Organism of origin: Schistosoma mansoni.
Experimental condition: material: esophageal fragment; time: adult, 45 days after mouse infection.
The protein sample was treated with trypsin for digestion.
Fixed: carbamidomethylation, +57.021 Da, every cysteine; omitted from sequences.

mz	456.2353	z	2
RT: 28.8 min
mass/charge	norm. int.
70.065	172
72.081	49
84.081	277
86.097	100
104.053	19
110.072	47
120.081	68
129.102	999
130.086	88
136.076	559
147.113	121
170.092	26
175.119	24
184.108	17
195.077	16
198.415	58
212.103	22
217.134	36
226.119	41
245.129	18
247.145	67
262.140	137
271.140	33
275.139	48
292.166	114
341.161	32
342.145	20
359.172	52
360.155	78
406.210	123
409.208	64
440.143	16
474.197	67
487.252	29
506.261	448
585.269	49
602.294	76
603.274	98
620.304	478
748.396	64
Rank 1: YKNPFDK
Confidence: 0.99
Competing matches: nothing close
Modified residues: none; Explained intensity: 87%; Cleavages seen: 6 of 6; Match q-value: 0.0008; Source protein: Putative hsp40, subfamily A, members 1,2,4 (G4V805); Position in protein: 311-317; Protein's organism: Schistosoma mansoni; Precursor neutral mass: 910.456 Da; Stretches of unproven order: none
Ions assigned:
- imm. P, 70.065
- imm. K-NH3, 84.081
- imm. F, 120.081
- y(1)-H2O, 129.102
- y(1)-NH3, 130.086
- imm. Y, 136.076
- y(1), 147.113
- internal NP-CO, 184.108
- internal NP, 212.103
- internal PF-CO, 217.134
- internal PF, 245.129
- y(2), 262.140
- b(2)-NH3, 275.139
- b(2), 292.166
- internal NPF, 359.172
- internal PFD, 360.155
- b(3), 406.210
- y(3), 409.208
- internal NPFD, 474.197
- y(4), 506.261
- y(5)-H2O, 602.294
- y(5)-NH3, 603.274
- y(5), 620.304
- y(6), 748.396